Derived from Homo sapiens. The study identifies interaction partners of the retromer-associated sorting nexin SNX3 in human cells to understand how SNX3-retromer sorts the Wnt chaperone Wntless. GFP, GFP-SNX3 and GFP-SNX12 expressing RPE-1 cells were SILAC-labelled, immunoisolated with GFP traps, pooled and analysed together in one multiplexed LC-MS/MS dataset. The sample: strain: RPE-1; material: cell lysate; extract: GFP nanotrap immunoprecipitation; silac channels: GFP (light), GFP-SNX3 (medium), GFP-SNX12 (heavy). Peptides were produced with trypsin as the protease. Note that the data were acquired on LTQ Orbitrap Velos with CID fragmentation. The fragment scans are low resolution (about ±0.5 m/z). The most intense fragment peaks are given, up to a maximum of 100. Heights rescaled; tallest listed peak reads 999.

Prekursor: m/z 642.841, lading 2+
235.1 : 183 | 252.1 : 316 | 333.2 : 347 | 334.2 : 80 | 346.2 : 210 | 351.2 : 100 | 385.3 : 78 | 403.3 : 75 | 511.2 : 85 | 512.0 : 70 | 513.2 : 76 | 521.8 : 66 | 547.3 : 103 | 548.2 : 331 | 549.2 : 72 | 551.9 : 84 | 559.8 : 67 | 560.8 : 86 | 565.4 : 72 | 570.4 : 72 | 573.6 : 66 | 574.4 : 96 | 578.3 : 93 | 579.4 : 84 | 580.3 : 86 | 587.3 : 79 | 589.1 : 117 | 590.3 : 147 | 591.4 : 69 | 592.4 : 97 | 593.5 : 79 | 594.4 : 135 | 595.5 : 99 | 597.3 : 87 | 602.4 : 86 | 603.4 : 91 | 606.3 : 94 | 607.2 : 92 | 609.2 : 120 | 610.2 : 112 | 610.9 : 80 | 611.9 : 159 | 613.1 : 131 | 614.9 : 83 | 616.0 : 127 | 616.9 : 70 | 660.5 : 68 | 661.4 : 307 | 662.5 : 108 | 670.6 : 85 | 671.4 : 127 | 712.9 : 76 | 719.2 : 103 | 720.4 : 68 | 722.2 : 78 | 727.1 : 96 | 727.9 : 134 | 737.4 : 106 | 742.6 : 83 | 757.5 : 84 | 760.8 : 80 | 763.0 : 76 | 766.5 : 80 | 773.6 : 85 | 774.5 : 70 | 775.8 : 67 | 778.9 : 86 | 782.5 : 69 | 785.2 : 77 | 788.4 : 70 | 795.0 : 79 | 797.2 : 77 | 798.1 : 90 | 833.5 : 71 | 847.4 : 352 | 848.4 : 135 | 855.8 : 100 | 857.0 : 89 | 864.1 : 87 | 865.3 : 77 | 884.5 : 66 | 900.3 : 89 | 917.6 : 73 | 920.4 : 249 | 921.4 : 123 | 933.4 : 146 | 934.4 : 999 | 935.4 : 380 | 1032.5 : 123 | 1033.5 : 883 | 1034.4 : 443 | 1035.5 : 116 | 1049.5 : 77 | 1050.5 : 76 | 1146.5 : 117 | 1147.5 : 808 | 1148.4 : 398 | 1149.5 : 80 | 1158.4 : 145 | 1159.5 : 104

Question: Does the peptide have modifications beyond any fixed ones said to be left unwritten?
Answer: Yes. Reportable: a heavy SILAC label on R10.

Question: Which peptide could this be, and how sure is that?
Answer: HNVSWLYLSR(+10) 0.99

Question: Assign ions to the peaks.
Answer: 252.1 (b(2)+) | 351.2 (b(3)+) | 385.3 (y(3)+) | 548.2 (y(4)+) | 549.2 (y(4)+ M+1) | 574.4 (y(9)++) | 606.3 (b(5)-H2O+) | 661.4 (y(5)+) | 662.5 (y(5)+ M+1) | 719.2 (b(6)-H2O+) | 847.4 (y(6)+) | 848.4 (y(6)+ M+1) | 900.3 (b(7)+) | 934.4 (y(7)+) | 935.4 (y(7)+ M+1) | 1033.5 (y(8)+) | 1034.4 (y(8)+ M+1) | 1147.5 (y(9)+) | 1148.4 (y(9)+ M+1)

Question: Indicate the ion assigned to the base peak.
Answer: The ion observed at m/z 934.4 is y(7)+. It represents the last 7 residues (SWLYLSR), charge 1+.

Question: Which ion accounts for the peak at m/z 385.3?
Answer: Ion y(3)+ is the peak at m/z 385.3: the last 3 residues (LSR), charge 1+.

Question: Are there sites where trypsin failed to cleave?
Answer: There are none.